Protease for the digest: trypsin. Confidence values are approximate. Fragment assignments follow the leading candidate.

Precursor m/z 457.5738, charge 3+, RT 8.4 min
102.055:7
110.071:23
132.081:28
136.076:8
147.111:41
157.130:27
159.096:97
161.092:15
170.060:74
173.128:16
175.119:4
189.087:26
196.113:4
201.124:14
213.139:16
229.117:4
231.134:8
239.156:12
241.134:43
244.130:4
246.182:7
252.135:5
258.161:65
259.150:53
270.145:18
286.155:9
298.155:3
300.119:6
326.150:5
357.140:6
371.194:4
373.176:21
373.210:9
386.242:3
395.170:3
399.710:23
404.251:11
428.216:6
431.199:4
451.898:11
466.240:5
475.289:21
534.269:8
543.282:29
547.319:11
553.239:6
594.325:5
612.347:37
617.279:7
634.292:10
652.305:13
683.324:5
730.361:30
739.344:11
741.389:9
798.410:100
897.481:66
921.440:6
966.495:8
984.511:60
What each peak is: {"147.111": "y1 +K", "246.182": "y2 +V", "404.251": "y4 +GT", "475.289": "y5 +A", "612.347": "y6 +H", "741.389": "y7 +E", "371.194": "y7++", "798.410": "y8 +G", "399.710": "y8++", "897.481": "y9 +V", "984.511": "y10 +S", "543.282": "y11++ +T", "286.155": "b2 +WV", "386.242": "y4-H2O", "966.495": "y10-H2O", "258.161": "a2", "451.898": "precursor-NH3+++", "161.092": "internal TS-CO", "173.128": "internal VT-CO", "189.087": "internal TS", "201.124": "internal VT", "244.130": "internal SVG", "395.170": "internal GEHA", "102.055": "immonium E", "110.071": "immonium H"}
What it could be: {"WVTSVGEHAGTVK": 0.99}
Elemental formula: C61H95N17O19
Calculated monoisotopic mass: 1369.6990 Da
Precursor mass error: +0.4 ppm
Explained intensity: 51%
Cleavages seen: 10 of 12
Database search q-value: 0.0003
Residues the ladder does not order: W1-V2, G10-T11